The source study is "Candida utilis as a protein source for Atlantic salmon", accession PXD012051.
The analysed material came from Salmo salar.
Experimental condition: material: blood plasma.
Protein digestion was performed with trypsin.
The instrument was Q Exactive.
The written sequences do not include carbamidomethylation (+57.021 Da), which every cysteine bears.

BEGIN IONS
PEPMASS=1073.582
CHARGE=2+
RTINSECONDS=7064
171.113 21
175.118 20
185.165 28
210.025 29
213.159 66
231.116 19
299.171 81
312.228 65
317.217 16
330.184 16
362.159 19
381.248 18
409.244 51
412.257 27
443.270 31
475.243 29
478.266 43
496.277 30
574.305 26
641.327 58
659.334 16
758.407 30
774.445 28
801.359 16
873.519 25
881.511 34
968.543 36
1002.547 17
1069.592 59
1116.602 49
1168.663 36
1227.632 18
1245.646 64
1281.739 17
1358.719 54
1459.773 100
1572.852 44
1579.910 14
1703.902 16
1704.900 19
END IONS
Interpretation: IVVMMITLENEVTELQKR 99%
Elemental formula: C93H164N24O29S2 | Calculated monoisotopic mass: 2145.1537 Da | Explained intensity: 54% | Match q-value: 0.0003 | Taxon: Salmo salar
What each peak is:
* 175.118 = y1
* 774.445 = y6
* 873.519 = y7
* 1002.547 = y8
* 1116.602 = y9
* 1245.646 = y10
* 1358.719 = y11
* 1459.773 = y12
* 1572.852 = y13
* 1703.902 = y14
* 213.159 = b2
* 312.228 = b3
* 443.270 = b4
* 574.305 = b5
* 1227.632 = y10-H2O
* 185.165 = a2
* 231.116 = internal VM
* 330.184 = internal VVM
* 362.159 = internal VMM
* 475.243 = internal VMMI
* 1704.900 = y14 isotope